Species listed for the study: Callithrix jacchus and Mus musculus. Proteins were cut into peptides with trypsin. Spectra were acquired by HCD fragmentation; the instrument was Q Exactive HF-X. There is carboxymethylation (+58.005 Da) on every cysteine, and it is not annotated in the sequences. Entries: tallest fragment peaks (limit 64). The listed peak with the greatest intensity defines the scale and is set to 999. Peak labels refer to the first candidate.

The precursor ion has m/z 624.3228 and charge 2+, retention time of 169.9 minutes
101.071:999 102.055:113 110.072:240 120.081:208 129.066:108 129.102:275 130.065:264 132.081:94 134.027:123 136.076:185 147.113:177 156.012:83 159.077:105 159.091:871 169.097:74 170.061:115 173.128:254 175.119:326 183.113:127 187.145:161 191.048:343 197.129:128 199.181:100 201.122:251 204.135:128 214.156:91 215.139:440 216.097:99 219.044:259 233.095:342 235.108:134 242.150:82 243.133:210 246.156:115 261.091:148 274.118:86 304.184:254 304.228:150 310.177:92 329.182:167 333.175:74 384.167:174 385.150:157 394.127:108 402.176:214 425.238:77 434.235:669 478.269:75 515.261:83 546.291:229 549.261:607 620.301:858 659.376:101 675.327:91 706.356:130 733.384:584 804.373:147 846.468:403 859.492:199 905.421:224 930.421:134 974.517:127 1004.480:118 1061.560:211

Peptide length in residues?
Length: 11 residues.

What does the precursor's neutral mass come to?
1246.631 Da, obtained as 2 × (m/z − 1.00728).

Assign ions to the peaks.
175.119 [y1] | 434.235 [y4] | 549.261 [y5] | 620.301 [y6] | 733.384 [y7] | 846.468 [y8] | 974.517 [y9] | 1061.560 [y10] | 274.118 [b2] | 402.176 [b3] | 515.261 [b4] | 384.167 [b3-H2O] | 385.150 [b3-NH3] | 329.182 [internal-SQL] | 101.071 [Q immonium] | 159.091 [W immonium]

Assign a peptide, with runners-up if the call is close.
WSQLLAN[Deamidated]SATR 99%